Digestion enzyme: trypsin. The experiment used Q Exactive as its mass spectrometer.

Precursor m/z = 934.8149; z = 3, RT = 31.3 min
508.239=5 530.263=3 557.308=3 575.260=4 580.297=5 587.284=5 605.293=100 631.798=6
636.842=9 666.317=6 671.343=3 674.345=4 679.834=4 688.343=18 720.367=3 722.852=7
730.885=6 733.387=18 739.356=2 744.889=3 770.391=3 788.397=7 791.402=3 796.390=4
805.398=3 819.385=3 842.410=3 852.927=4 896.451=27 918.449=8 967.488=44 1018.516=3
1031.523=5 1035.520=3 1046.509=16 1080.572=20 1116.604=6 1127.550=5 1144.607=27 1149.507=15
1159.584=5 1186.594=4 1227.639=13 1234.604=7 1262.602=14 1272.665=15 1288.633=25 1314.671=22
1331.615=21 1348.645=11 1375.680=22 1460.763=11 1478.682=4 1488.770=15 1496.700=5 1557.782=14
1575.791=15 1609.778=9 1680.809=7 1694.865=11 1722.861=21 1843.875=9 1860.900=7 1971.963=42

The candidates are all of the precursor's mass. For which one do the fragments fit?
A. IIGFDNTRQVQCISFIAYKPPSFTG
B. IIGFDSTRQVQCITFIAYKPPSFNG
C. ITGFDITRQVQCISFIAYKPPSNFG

A.

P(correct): 0.99
Explained peaks: 508.239 = y5, 530.263 = internal PPSFT, 587.284 = y6-H2O, 605.293 = y6, 636.842 = b11++, 679.834 = b12-NH3++, 688.343 = b12++, 733.387 = y7, 744.889 = b13++, 788.397 = b14++, 852.927 = b15-H2O++, 896.451 = y8, 967.488 = y9, 1035.520 = b18++, 1080.572 = y10, 1144.607 = b10, 1186.594 = y21++, 1227.639 = y11, 1272.665 = b11, 1288.633 = y23++, 1314.671 = y12, 1375.680 = b12, 1460.763 = a13, 1488.770 = b13, 1557.782 = b14-H2O, 1575.791 = b14, 1694.865 = a15, 1722.861 = b15